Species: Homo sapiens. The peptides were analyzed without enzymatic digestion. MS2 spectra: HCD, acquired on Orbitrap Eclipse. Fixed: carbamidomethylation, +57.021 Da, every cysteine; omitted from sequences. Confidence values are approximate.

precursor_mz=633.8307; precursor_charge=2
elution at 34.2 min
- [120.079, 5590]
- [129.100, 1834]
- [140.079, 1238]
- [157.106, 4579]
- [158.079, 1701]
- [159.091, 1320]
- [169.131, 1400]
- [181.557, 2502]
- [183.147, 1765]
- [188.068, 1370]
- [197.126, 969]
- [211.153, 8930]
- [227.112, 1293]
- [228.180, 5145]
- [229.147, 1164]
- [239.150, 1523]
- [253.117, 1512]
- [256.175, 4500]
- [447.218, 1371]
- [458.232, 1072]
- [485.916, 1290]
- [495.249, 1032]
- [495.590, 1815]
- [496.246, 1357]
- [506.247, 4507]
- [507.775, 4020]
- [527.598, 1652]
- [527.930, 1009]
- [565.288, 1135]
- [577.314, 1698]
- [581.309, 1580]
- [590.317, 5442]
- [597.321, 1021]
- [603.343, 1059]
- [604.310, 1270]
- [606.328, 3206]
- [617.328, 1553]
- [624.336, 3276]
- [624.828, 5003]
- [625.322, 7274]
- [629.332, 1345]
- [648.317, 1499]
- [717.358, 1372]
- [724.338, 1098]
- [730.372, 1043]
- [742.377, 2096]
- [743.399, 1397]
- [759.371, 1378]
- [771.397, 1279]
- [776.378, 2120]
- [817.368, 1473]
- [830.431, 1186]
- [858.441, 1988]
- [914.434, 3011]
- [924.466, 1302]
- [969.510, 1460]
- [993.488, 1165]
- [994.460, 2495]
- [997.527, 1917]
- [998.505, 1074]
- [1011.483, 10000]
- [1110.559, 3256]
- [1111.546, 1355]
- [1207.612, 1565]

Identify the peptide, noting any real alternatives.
{"RVPPSSFSRFS": "near certain"}

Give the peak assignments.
[(120.079, "immonium F"), (169.131, "int. VP-CO"), (197.126, "int. VP"), (228.180, "a2"), (239.150, "b2-NH3"), (253.117, "y2"), (256.175, "b2"), (496.246, "y4"), (506.247, "y9(2+)"), (507.775, "b9(2+)"), (581.309, "b10(2+)"), (606.328, "b6-H2O"), (624.336, "b6"), (624.828, "p-H2O(2+)"), (625.322, "p-NH3(2+)"), (858.441, "b8"), (914.434, "y8"), (994.460, "y9-NH3"), (997.527, "b9-NH3"), (1011.483, "y9"), (1110.559, "y10")]

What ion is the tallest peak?
The peak at m/z 1011.483 is y9: the last 9 residues (PPSSFSRFS), charge 1+.

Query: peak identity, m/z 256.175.
Ion b2 is the peak at m/z 256.175: the first 2 residues (RV), charge 1+.

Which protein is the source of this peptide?
Opiorphin prepropeptide (OPRPN, Q99935), residues 69 to 79.